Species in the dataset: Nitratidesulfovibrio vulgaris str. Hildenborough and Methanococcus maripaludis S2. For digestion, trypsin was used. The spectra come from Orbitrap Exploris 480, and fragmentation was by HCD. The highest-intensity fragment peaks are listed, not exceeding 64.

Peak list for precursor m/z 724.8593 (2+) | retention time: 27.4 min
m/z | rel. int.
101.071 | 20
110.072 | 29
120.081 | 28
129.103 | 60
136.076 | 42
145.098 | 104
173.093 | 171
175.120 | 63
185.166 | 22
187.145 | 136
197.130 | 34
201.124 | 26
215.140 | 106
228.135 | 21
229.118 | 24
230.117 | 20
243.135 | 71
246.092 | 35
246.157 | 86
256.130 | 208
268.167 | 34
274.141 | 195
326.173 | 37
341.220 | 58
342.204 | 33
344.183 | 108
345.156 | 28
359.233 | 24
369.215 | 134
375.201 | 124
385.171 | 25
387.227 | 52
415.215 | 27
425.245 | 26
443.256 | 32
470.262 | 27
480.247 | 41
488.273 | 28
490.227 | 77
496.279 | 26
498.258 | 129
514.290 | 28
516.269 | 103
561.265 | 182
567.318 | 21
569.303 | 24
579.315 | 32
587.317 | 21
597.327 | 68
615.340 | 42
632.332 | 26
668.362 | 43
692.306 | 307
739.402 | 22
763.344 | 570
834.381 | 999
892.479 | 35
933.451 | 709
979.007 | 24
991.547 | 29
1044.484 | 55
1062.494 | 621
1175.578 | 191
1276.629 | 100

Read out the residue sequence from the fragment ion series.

Precursor m/z 724.8593, charge 2+, neutral mass 1447.704 Da.

The y ions, taken from the C-terminus, build up from water plus a proton (19.018):
y1 175.120: +156.102 = R
y2 246.157: +71.037 = A
y3 375.201: +129.044 = E
y4 490.227: +115.026 = D
y5 561.265: +71.038 = A
y6 692.306: +131.041 = M
y7 763.344: +71.038 = A
y8 834.381: +71.037 = A
y9 933.451: +99.070 = V
y10 1062.494: +129.043 = E
y11 1175.578: +113.084 = L/I
y12 1276.629: +101.051 = T
Taking the last y ion from MH+ leaves 172.08 = tentatively A + T, order unknown

b ions: N-terminus first, starting mass one proton (1.007):
b2 173.093: +172.086 = tentatively A + T, order unknown
b3 274.141: +101.048 = T
b4 387.227: +113.086 = L/I
b5 516.269: +129.042 = E
b6 615.340: +99.071 = V

Combined: [172.086 Da]TLEVAAMADEAR. These steps give only the mass of each gap. L stands for leucine or isoleucine, which have the same mass.

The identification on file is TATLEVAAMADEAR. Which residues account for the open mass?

172.086: TA, 172.085 by calculation
Calculated mass 1447.698 Da; observed 1447.704 Da.

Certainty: 0.99
Interpreted peaks:
* 175.120 = y1 +R
* 246.157 = y2 +A
* 375.201 = y3 +E
* 490.227 = y4 +D
* 561.265 = y5 +A
* 692.306 = y6 +M
* 763.344 = y7 +A
* 834.381 = y8 +A
* 933.451 = y9 +V
* 1062.494 = y10 +E
* 1175.578 = y11 +L
* 1276.629 = y12 +T
* 173.093 = b2 +TA
* 274.141 = b3 +T
* 387.227 = b4 +L
* 516.269 = b5 +E
* 615.340 = b6 +V
* 1044.484 = y10-18
* 256.130 = b3-18
* 369.215 = b4-18
* 498.258 = b5-18
* 597.327 = b6-18
* 668.362 = b7-18
* 739.402 = b8-18
* 145.098 = a2
* 359.233 = a4
* 488.273 = a5
* 187.145 = internal-TL-28
* 197.130 = internal-TL-18
* 201.124 = internal-EV-28
* 215.140 = internal-TL
* 229.118 = internal-EV
* 243.135 = internal-LE
* 326.173 = internal-TLE-18
* 342.204 = internal-LEV
* 344.183 = internal-TLE
* 443.256 = internal-TLEV